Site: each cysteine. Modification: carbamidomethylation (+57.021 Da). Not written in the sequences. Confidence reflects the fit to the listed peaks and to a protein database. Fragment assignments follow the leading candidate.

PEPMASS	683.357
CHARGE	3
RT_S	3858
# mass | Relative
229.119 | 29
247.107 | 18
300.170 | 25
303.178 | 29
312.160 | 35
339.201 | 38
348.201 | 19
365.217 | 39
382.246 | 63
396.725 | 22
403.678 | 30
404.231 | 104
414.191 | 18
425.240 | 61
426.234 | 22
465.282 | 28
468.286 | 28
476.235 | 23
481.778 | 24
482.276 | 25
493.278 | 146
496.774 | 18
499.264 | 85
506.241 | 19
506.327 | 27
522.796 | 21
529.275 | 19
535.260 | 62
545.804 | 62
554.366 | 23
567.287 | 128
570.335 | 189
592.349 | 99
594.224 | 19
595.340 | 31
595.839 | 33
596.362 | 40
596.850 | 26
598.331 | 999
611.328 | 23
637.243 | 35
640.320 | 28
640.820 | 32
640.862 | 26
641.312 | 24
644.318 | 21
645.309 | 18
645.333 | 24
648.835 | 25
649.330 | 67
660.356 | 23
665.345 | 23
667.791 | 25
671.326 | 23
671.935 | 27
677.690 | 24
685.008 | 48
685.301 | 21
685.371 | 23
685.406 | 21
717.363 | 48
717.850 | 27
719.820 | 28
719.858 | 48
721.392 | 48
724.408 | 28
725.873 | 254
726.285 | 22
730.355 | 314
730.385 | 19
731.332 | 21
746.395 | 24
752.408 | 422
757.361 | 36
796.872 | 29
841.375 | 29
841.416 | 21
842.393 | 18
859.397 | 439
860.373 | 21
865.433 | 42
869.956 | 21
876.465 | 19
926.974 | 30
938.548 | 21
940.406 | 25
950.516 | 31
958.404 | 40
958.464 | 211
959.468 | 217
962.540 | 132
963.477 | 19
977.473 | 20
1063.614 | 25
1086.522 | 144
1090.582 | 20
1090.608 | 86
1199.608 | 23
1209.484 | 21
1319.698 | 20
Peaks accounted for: 598.331 is b5+, 859.397 is y6+, 752.408 is b7+, 730.355 is y5+, 725.873 is y12++, 959.468 is y7+ isotope, 958.464 is y7+, 570.335 is a5+, 493.278 is int. PGPLQ, 1086.522 is y8+, 962.540 is b9+, 567.287 is y4+, 404.231 is y3+, 592.349 is int. PGPLQV, 1090.608 is b10+, 499.264 is b4+, 535.260 is y8-NH3++, 545.804 is b10++, 425.240 is b8++, 717.363 is y12-NH3++, 365.217 is int. PGPL, 339.201 is int. PLQ, 595.839 is b11++ isotope, 640.820 is y10-NH3++ isotope, 595.340 is b11++, 229.119 is int. VE, 303.178 is y2+, 841.375 is y6-H2O+, 724.408 is a7+, 640.320 is y10-NH3++, 482.276 is b9++ isotope, 648.835 is y10++, 481.778 is b9++, 677.690 is prec-NH3+++, 1199.608 is y9+, 348.201 is b6++
Best candidate: DRNLVPGPLQVEYYTQR
Estimated confidence: 0.99
Formula: C91H142N26O28; Theoretical neutral mass: 2047.0487 Da; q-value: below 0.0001; Neutral mass: 2047.049 Da; Residues the ladder does not order: D1-L4, Q16-R17

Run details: This one is from Adineta vaga. The sample: material: whole animal soluble protein extract. Proteolysis was carried out with trypsin. Instrument: timsTOF Pro.